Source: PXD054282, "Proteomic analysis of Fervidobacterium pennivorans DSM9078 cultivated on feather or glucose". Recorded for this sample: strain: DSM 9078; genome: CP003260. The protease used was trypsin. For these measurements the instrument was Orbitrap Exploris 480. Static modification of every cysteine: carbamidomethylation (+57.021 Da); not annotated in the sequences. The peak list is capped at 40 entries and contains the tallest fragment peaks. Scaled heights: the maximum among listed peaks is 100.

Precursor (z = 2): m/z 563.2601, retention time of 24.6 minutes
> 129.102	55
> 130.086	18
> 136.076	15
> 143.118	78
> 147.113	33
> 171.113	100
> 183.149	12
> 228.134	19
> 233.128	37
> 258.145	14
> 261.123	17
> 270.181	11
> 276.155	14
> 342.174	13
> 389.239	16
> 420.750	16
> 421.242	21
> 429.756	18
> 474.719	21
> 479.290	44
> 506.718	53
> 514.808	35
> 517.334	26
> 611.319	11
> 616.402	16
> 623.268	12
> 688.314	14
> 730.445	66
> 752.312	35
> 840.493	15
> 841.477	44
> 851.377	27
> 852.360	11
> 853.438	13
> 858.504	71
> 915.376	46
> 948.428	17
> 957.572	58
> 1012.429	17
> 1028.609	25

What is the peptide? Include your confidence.
IPYEEAM(ox)EK
Estimated probability: 99%

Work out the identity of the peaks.
y(1)-H2O	129.102
y(8) 2+	506.718
y(7)	915.376
y(6)	752.312
y(1)	147.113
y(7)-CH4SO	851.377
y(8)-CH4SO 2+	474.719
y(1)-NH3	130.086
y(8)	1012.429
y(8)-CH4SO	948.428
Imm-Y	136.076
y(2)-H2O	258.145
y(2)	276.155
y(6)-CH4SO	688.314
y(5)	623.268
a(2)	183.149

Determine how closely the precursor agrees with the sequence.
The computed m/z is 563.2603; the error is therefore -0.3 ppm.

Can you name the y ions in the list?
y1, y2, y5, y6, y7 and y8.